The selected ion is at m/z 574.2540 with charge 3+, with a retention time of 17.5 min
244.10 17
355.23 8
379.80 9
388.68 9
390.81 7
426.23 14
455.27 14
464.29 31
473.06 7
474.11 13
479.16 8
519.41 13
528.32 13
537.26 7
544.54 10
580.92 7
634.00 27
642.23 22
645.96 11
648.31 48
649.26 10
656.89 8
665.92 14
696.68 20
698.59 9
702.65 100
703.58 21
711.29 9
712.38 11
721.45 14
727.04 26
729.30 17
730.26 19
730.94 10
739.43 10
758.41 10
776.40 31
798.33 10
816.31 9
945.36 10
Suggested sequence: PAEQTDSSEQSSTEPK (prob. 99%)
Calculated mass: 1719.7435 Da
Cleavages seen: 10 of 15
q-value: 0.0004
Measured neutral mass: 1719.740 Da
Explained peaks:
mz,ion
244.10,y2
355.23,y3-18
388.68,y7^2+
426.23,b4
464.29,b9-18^2+
473.06,b9^2+
474.11,y4
528.32,b10-18^2+
537.26,b10^2+
580.92,b11^2+
642.23,b6
648.31,y6
649.26,y6 isotope
665.92,b13-18^2+
711.29,b7-18
712.38,y13^2+
729.30,b7
730.26,b14-18^2+
739.43,b14^2+
758.41,y7-18
776.40,y7
798.33,b8-18
816.31,b8
945.36,b9

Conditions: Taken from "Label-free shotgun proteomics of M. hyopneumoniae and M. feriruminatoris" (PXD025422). Species listed for the study: Mesomycoplasma hyopneumoniae 232 and Mycoplasma feriruminatoris. Recorded for this sample: strain: 232; material: cells; medium: Hayflick medium without glucose with 0.5% sodium pyruvate; time: 48 h growth. The proteins underwent trypsin digestion. Which instrument and fragmentation? LTQ Orbitrap Velos and CID. MS2 resolution: low (0.5 m/z tolerance).